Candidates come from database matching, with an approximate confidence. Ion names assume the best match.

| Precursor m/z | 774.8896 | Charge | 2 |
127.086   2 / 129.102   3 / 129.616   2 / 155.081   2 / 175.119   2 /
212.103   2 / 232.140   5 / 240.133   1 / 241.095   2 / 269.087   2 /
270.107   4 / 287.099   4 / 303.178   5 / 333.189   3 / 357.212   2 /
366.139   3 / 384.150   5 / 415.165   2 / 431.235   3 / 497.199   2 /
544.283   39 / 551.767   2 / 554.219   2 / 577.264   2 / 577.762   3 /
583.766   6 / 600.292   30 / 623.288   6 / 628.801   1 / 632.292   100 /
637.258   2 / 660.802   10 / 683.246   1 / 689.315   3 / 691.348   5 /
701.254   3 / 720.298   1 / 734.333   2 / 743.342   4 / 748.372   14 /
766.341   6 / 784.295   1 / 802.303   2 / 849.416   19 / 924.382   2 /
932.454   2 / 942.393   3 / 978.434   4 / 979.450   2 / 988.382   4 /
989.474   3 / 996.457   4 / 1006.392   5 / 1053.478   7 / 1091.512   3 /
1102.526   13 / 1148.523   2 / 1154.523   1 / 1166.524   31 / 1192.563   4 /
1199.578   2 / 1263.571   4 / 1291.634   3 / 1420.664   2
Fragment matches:
- 175.119: y1 +R
- 333.189: y3 +GT
- 978.434: y8
- 1091.512: y9 +I
- 1192.563: y10 +T
- 1291.634: y11 +V
- 1420.664: y12 +E
- 357.212: b3 +KEV
- 240.133: b2-H2O
- 1199.578: b10-NH3
- 600.292: b10-NH3++
- 628.801: b11-NH3++
Top candidate: KEVTIEC[Carbamidomethyl]QIDGTR (confident)
Modifications: carbamidomethylation on C7
Molecular formula: C63H109N19O24S
Theoretical neutral mass: 1547.7614 Da
Mass error: +2.1 ppm
Matched intensity: 14%
Cleavages seen: 7 of 12
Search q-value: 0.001
Protein: Sodium/potassium-transporting ATPase subunit beta-3 (Atp1b3, Q63377)
Position in protein: 244-256
Protein's organism: Rattus norvegicus
Neutral mass: 1547.765 Da
Order not shown by the fragments: E6-D10, G11-T12

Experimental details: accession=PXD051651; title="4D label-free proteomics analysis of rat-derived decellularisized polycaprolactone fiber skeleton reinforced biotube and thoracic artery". The sample originates from Rattus norvegicus. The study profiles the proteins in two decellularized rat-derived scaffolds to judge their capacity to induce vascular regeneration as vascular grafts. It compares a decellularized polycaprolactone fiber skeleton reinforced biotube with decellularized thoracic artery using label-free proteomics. The sample: material: decellularized polycaprolactone fiber reinforced biotube. The digesting enzyme was trypsin. Instrument: Orbitrap Fusion, HCD.